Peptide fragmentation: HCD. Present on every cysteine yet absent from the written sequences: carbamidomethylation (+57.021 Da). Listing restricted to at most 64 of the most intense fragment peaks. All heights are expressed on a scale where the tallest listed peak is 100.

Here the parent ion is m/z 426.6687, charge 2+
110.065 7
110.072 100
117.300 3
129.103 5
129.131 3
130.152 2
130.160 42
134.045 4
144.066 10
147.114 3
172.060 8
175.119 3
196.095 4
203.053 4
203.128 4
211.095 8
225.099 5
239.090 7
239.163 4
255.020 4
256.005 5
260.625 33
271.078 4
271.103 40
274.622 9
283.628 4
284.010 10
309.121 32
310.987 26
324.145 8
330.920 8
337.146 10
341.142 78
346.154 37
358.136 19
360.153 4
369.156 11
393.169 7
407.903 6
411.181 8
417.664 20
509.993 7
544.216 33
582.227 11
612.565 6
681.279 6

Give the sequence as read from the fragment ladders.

For precursor m/z 426.6687 and charge 2+: neutral mass 851.323 Da.

y series, read from the C-terminus, starting from water plus a proton (19.018):
y1 134.045: +115.027 = D
y2 271.103: +137.058 = H
y3 358.136: +87.033 = S
y4 544.216: +186.080 = W
y5 681.279: +137.063 = H
What is left from the last y ion to MH+: 171.05 = a gap that fits G + N (order open)

Reading the b ions from the N-terminus, with a proton (1.007) as the start:
b? 172.060: +171.053 = a gap that fits G + N (order open)
b? 309.121: +137.061 = H
b? 582.227: +273.106 = a gap that fits C(+57.02) + L/I, or S + W (order open)
From the last b ion to the whole peptide (MH+ - H2O): 252.09 = a gap that fits D + H (order open)

So far the sequence reads [171.053 Da]HWSHD, with masses in place of the unread parts.

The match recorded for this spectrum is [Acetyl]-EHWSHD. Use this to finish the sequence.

- [Acetyl]-E: calculated 171.053, observed 171.053
The whole peptide comes to 851.320 Da, against 851.323 measured.

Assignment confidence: fairly confident
Interpreted peaks: 110.072 [Imm-H], 134.045 [y(1)], 144.066 [a(1)], 172.060 [b(1)], 225.099 [int(SH)], 271.103 [y(2)], 309.121 [b(2)], 324.145 [int(HW)], 341.142 [y(5)++], 358.136 [y(3)], 360.153 [b(5)++], 393.169 [int(HWS-H2O)], 411.181 [int(HWS)], 417.664 [prec-H2O++], 544.216 [y(4)], 582.227 [b(4)], 681.279 [y(5)]